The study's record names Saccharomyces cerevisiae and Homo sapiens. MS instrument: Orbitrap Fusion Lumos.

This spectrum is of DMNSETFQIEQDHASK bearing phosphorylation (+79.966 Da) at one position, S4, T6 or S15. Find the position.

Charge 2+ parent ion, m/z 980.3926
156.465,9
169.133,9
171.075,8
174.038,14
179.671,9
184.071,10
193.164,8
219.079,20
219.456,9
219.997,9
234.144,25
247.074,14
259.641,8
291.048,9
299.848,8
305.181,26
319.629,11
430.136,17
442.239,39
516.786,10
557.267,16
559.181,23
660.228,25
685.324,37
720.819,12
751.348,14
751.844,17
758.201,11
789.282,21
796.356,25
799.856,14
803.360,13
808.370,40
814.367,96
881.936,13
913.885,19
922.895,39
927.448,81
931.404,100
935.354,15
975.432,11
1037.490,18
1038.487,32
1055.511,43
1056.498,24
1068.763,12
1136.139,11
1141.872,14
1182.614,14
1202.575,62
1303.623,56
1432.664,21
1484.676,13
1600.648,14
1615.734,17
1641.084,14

S4 bears the modification, and the peptide is DMNS[Phospho]ETFQIEQDHASK. The assignment to S4 agrees with y11 at 1303.623 and y12 at 1432.664, while the assignment to T6 does not. On the basis of y7 at 814.367, y8 at 927.448 and y10 at 1202.575, the site that fits is S4, not S15.

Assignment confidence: 0.99
Fragment matches: a2 219.08, y2 234.14, b2 247.07, y3 305.18, b4-H3PO4 430.14, y4 442.24, y5 557.27, b5-H3PO4 559.18, b6-H3PO4 660.23, y6 685.32, y13-H3PO4(2+) 751.35, y13-H3PO4(2+) iso1 751.84, b6 758.20, y7-H2O 796.36, y14-H3PO4(2+) 808.37, y7 814.37, y8 927.45, precursor-H3PO4(2+) 931.40, b8-H3PO4 935.35, y9-H2O 1037.49, y9-NH3 1038.49, y9 1055.51, y9 iso1 1056.50, y10 1202.58, y11 1303.62, y12 1432.66, y14-H3PO4 1615.73